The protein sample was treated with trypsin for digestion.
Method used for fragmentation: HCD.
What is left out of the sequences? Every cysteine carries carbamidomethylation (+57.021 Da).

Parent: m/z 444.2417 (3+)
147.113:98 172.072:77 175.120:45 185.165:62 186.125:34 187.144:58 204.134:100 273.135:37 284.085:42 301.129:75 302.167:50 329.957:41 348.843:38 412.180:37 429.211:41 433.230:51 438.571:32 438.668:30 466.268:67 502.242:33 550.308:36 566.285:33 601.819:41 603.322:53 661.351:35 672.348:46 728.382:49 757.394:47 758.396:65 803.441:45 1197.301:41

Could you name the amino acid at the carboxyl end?
Lysine, i.e. K.

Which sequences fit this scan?
1. KGNEVTVHYVGK (confidence 99%)

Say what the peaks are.
204.134,y2
147.113,y1
172.072,int(GN)
301.129,int(HY)
466.268,y4
603.322,y5
433.230,b8²⁺
302.167,y5²⁺
803.441,y7
429.211,b4
601.819,y11²⁺
412.180,b4-NH3
273.135,int(HY-CO)
186.125,b2
438.571,precursor-NH3³⁺

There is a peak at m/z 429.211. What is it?
The ion observed at m/z 429.211 is b4. It represents the first 4 residues (KGNE), charge 1+.

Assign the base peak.
The peak at m/z 204.134 belongs to y2, i.e. the last 2 residues (GK), charge 1+.

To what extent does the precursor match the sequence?
Theory gives m/z 444.2420; the error is then -0.6 ppm.

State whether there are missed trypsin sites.
The enzyme failed to cut after K1, giving a count of 1.